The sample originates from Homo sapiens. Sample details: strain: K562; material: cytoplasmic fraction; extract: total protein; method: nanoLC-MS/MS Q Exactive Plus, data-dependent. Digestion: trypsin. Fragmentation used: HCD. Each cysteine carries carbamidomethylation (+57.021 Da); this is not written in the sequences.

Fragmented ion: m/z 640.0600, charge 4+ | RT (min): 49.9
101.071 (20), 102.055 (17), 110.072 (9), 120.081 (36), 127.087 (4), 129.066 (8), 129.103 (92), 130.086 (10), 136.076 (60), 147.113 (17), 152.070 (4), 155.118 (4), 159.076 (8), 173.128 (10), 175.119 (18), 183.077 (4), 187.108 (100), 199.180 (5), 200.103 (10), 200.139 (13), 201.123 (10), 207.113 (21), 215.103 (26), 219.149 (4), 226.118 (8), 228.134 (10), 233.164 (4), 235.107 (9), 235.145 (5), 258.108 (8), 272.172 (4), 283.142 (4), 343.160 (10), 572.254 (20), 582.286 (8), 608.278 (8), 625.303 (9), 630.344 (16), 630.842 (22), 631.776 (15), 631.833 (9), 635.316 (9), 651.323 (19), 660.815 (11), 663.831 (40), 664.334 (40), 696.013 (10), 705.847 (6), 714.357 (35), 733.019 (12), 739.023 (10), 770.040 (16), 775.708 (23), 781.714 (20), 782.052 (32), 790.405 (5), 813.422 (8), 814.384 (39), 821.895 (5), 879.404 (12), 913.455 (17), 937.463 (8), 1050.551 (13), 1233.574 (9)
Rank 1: DVQESLKN(deam)GSATGGGNKVYSFQNR (confident, 98%)
Modifications: deamidation on N8; Monoisotopic mass: 2556.2205 Da; Precursor mass error: -3.7 ppm; Order taken from the database: D1-V2, S5-K7, G9-A11, G14-K17, S20-N23
Fragment assignments:
| m/z | ion |
|---|---|
| 101.071 | imm. Q |
| 102.055 | imm. E |
| 120.081 | imm. F |
| 136.076 | imm. Y |
| 159.076 | internal-SA |
| 173.128 | internal-SL-CO |
| 175.119 | y1+ |
| 187.108 | a2+ |
| 200.139 | internal-VQ-CO |
| 201.123 | internal-SL |
| 207.113 | internal-SF-CO |
| 215.103 | b2+ |
| 228.134 | internal-VQ |
| 235.107 | internal-SF |
| 258.108 | internal-QE |
| 343.160 | b3+ |
| 635.316 | y11++ |
| 651.323 | y5+ |
| 663.831 | y12++ |
| 664.334 | y12++ M+1 |
| 696.013 | y20+++ |
| 705.847 | y13-NH3++ |
| 714.357 | y13++ |
| 739.023 | y21+++ |
| 781.714 | y22+++ |
| 782.052 | y22+++ M+1 |
| 814.384 | y6+ |
| 821.895 | y16++ |
| 879.404 | y17++ |
| 913.455 | y7+ |